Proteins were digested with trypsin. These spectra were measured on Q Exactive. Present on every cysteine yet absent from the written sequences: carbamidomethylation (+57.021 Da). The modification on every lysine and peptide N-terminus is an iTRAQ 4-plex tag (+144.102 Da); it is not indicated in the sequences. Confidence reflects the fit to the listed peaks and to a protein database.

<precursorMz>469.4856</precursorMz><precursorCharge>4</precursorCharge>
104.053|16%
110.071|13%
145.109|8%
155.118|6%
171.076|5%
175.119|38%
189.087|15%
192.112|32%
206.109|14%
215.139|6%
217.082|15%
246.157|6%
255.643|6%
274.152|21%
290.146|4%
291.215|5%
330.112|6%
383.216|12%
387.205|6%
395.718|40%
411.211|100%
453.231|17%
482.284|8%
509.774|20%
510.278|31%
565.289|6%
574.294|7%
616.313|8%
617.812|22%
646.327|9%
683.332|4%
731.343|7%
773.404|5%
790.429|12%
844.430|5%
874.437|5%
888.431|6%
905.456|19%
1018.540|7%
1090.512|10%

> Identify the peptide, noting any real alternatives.
EHVMSEIDNNKDR
Assignment confidence: 0.99

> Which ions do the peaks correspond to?
104.053: imm. M; 110.071: imm. H; 145.109: cleaved tag; 175.119: y1+; 189.087: internal-SE-CO; 206.109: b2++; 217.082: internal-SE; 246.157: a1+; 255.643: b3++; 274.152: b1+; 290.146: y2+; 383.216: a2+; 387.205: y5-NH3++; 395.718: y5++; 411.211: b2+; 453.231: y6++; 482.284: a3+; 509.774: y7++; 510.278: b3+; 565.289: y8-H2O++; 574.294: y8++; 616.313: internal-DNNK; 617.812: y9++; 683.332: y10++; 773.404: y5-NH3+; 790.429: y5+; 888.431: y6-NH3+; 905.456: y6+; 1018.540: y7+